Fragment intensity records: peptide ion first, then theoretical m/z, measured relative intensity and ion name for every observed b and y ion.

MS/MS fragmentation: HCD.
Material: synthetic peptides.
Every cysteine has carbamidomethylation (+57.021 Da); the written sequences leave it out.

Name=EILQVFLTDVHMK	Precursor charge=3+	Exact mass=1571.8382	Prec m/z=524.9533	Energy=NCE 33
ProductMz | abundance | ion
147.1128 | 14 | y1
243.1339 | 13 | b2
257.6440 | 5 | y4^2
278.1533 | 14 | y2
356.2180 | 3 | b3
365.6812 | 10 | y6^2
415.2122 | 35 | y3
422.2233 | 8 | y7^2
484.2766 | 11 | b4
495.7575 | 14 | y8^2
514.2806 | 35 | y4
545.2917 | 10 | y9^2
583.3450 | 11 | b5
609.3210 | 4 | y10^2
629.3076 | 31 | y5
648.3533 | 6 | b11^2
665.8630 | 4 | y11^2
730.3552 | 100 | y6
843.4393 | 58 | y7
990.5077 | 48 | y8
1089.5762 | 23 | y9
END

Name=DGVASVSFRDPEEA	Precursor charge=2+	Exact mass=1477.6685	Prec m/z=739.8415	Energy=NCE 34
ProductMz | abundance | ion
173.0557 | 22 | b2
219.0975 | 4 | y2
272.1241 | 100 | b3
343.1612 | 19 | b4
430.1932 | 9 | b5
445.1929 | 15 | y4
560.2198 | 4 | y5
616.2937 | 2 | b7
716.3210 | 14 | y6
763.3621 | 12 | b8
863.3893 | 25 | y7
919.4632 | 10 | b9
950.4214 | 82 | y8
1034.4901 | 11 | b10
1049.4899 | 28 | y9
1136.5219 | 47 | y10
1207.5590 | 40 | y11
1260.5854 | 7 | b12
END

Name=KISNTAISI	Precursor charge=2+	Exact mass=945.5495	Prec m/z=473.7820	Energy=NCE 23
ProductMz | abundance | ion
132.1019 | 30 | y1
219.1339 | 100 | y2
242.1863 | 2 | b2
308.1767 | 3 | b6^2
329.2183 | 3 | b3
332.2180 | 5 | y3
364.7187 | 3 | b7^2
408.2347 | 15 | b8^2
544.3090 | 5 | b5
615.3461 | 31 | b6
705.3777 | 2 | y7
728.4301 | 98 | b7
815.4622 | 35 | b8
END

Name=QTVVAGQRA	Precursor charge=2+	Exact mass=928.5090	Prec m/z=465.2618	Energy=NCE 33
ProductMz | abundance | ion
230.1135 | 10 | b2
246.1561 | 2 | y2
329.1819 | 5 | b3
374.2146 | 2 | y3
420.7379 | 7 | b8^2
431.2361 | 54 | y4
502.2732 | 100 | y5
601.3416 | 82 | y6
700.4100 | 57 | y7
801.4577 | 12 | y8
END

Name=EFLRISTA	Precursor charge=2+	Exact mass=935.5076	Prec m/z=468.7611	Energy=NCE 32
ProductMz | abundance | ion
191.1026 | 58 | y2
277.1183 | 11 | b2
278.1347 | 2 | y3
546.3035 | 18 | b4
547.3198 | 45 | y5
659.3875 | 5 | b5
660.4039 | 100 | y6
746.4196 | 20 | b6
807.4723 | 17 | y7
847.4672 | 9 | b7
END